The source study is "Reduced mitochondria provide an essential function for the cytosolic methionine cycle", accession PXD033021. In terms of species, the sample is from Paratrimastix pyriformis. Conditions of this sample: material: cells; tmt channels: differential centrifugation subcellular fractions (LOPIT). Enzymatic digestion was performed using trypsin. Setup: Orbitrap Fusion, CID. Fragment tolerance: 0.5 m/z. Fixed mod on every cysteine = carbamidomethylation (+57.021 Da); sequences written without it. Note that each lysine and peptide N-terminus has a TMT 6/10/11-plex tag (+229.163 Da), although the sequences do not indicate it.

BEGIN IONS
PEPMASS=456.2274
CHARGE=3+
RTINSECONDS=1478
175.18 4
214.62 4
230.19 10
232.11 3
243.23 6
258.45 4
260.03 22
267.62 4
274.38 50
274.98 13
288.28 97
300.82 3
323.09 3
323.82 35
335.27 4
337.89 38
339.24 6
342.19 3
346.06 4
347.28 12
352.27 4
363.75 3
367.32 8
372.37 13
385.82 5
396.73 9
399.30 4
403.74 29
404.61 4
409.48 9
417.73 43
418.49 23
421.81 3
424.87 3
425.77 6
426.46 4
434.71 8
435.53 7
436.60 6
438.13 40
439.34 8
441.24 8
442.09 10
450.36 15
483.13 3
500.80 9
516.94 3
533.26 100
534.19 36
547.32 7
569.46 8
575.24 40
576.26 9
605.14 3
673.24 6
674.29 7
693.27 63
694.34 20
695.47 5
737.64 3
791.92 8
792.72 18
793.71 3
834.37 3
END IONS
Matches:
1. HAHVCPTCR - very strong, 99%
Mods: only the fixed ones; Monoisotopic mass: 1365.6597 Da; Precursor mass error: +0.5 ppm; Matched intensity: 60%; Bond coverage: 7 of 8; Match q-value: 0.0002; Measured neutral mass: 1365.660 Da; Residues the ladder does not order: P6-T7
Fragment annotation: 175.18 [y1] | 288.28 [b3^2] | 335.27 [y2] | 337.89 [b4^2] | 339.24 [a1] | 347.28 [y5^2] | 367.32 [b1] | 396.73 [y6^2] | 417.73 [b5^2] | 438.13 [b2] | 450.36 [p-H2O^3] | 500.80 [y8^2] | 516.94 [b7^2] | 533.26 [y4] | 534.19 [y4 iso1] | 547.32 [a3] | 575.24 [b3] | 576.26 [b3 iso1] | 674.29 [b4] | 693.27 [y5] | 694.34 [y5 iso1] | 834.37 [b5]